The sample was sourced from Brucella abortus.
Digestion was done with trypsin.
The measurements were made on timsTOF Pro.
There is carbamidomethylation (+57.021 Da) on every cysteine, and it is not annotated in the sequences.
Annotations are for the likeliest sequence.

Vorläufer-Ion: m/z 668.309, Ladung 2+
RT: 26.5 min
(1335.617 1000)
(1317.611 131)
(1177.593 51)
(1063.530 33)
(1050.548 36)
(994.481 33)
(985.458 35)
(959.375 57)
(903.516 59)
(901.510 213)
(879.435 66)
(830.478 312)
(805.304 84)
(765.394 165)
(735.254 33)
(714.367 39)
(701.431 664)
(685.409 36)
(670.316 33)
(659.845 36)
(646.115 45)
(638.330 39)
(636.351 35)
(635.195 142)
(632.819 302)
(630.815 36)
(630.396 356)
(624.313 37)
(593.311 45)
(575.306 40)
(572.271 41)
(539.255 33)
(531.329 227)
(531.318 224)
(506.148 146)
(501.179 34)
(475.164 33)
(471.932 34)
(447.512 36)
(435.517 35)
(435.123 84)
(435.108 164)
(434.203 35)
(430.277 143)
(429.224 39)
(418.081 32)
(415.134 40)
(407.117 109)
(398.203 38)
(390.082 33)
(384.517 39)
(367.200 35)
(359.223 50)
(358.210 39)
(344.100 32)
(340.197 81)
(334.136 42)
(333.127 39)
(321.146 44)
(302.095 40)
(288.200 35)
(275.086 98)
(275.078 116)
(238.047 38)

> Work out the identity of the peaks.
mz,ion
288.200,y2 +LR
430.277,y4 +AA
531.329,y5 +T
630.396,y6 +V
701.431,y7 +A
830.478,y8 +E
901.510,y9 +A
275.078,b3 +CGG
435.108,b4 +C
506.148,b5 +A
635.195,b6 +E
805.304,b8 +AV
959.375,b10-H2O
407.117,a4
1335.617,p

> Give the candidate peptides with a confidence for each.
CGGCAEAVTAALR
Probability correct: 99%

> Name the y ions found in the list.
y2, y4, y5, y6, y7, y8 and y9.

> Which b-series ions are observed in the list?
b3, b4, b5, b6 and b8.

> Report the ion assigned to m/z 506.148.
The peak at m/z 506.148 is the ion b5, which here means the first 5 residues (CGGCA), charge 1+.

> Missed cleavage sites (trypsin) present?
Zero missed sites.